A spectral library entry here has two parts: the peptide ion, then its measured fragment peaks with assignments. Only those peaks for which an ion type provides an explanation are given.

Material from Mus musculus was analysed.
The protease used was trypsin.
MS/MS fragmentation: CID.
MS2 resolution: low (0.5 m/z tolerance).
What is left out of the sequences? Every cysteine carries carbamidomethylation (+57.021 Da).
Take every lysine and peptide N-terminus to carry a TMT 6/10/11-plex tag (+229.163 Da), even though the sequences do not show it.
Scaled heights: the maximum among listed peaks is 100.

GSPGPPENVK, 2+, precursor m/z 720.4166
pic 287.11 / 11 "b1"
pic 346.20 / 22 "a2"
pic 374.17 / 43 "b2"
pic 374.99 / 3 "b2+i"
pic 376.18 / 53 "y1"
pic 456.76 / 20 "y6(2+)"
pic 475.20 / 19 "y2"
pic 528.17 / 19 "b4"
pic 533.74 / 18 "y8(2+)"
pic 589.25 / 21 "y3"
pic 704.28 / 3 "b6-H2O"
pic 711.34 / 69 "precursor-H2O(2+)"
pic 815.33 / 9 "y5"
pic 851.34 / 27 "b7"
pic 912.31 / 28 "y6"
pic 965.25 / 14 "b8"
pic 1064.29 / 19 "b9"
pic 1066.48 / 100 "y8"
pic 1153.46 / 6 "y9"
ID confidence: almost certain, 99%

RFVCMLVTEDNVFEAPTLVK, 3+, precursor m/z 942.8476
pic 376.25 / 6 "y1"
pic 393.89 / 4 "y5(2+)"
pic 475.27 / 6 "y2"
pic 476.27 / 2 "y2+i"
pic 588.33 / 3 "y3"
pic 683.49 / 3 "b9(2+)"
pic 689.44 / 4 "y4"
pic 741.01 / 22 "b10(2+)"
pic 786.30 / 48 "y5"
pic 787.45 / 20 "y5+i"
pic 798.25 / 21 "b11(2+)"
pic 847.62 / 37 "b12(2+)"
pic 857.41 / 15 "y6"
pic 858.55 / 7 "y6+i"
pic 985.95 / 53 "b14(2+)"
pic 1021.30 / 100 "b15(2+)"
pic 1036.46 / 2 "b6"
pic 1120.21 / 3 "b17(2+)"
pic 1133.59 / 12 "y8"
pic 1134.61 / 8 "y8+i"
pic 1167.65 / 3 "b18-H2O(2+)"
pic 1176.99 / 9 "b18(2+)"
pic 1226.58 / 11 "b19(2+)"
pic 1346.66 / 2 "y10"
pic 1347.63 / 2 "b9-H2O"
ID confidence: almost certain, 99%

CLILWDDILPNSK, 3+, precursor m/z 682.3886
pic 337.79 / 51 "y4(2+)"
pic 376.23 / 6 "y1"
pic 394.48 / 17 "y5(2+)"
pic 458.39 / 16 "b5(2+)"
pic 463.23 / 5 "y2"
pic 573.39 / 11 "b7(2+)"
pic 577.31 / 5 "y3"
pic 578.26 / 2 "y3+i"
pic 616.08 / 21 "b3"
pic 630.01 / 81 "b8(2+)"
pic 656.24 / 4 "y4-H2O"
pic 674.03 / 100 "y4"
pic 729.28 / 6 "b4"
pic 730.27 / 2 "b4+i"
pic 787.32 / 8 "y5"
pic 788.37 / 4 "y5+i"
pic 835.35 / 4 "b12(2+)"
pic 915.41 / 3 "b5"
pic 1145.44 / 15 "b7"
pic 1146.47 / 8 "b7+i"
pic 1258.46 / 6 "b8"
pic 1259.51 / 6 "b8+i"
pic 1371.61 / 10 "b9"
pic 1372.64 / 10 "b9+i"
ID confidence: almost certain, 99%